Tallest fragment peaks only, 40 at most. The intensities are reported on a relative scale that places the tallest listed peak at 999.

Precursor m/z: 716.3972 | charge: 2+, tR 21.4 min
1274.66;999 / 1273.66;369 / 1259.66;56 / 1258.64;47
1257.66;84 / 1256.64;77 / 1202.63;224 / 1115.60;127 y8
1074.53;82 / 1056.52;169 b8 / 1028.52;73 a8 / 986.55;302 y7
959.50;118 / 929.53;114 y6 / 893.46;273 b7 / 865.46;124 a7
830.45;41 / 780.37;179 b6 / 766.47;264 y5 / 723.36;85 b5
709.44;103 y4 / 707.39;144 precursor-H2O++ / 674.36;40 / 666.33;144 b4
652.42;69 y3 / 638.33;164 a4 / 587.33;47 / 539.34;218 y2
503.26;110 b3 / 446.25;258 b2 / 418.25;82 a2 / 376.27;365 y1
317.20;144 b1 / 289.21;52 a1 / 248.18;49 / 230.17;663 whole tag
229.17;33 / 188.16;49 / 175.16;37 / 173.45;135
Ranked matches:
* (tmt)-SEGYGGLYK(tmt) 0.99
Formula: C60[13C]8H104N12[15N]2O19; Calculated mass: 1430.7811 Da; Error: -0.9 ppm; Intensity explained: 63%; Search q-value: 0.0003; Taxon: Arabidopsis thaliana; Neutral mass: 1430.780 Da; Stretches of unproven order: none

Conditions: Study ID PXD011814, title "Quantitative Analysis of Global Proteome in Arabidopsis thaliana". Sample organism: Arabidopsis thaliana. Recorded for this sample: material: seedling. Cleaved with trypsin. These are HCD spectra acquired on Q Exactive.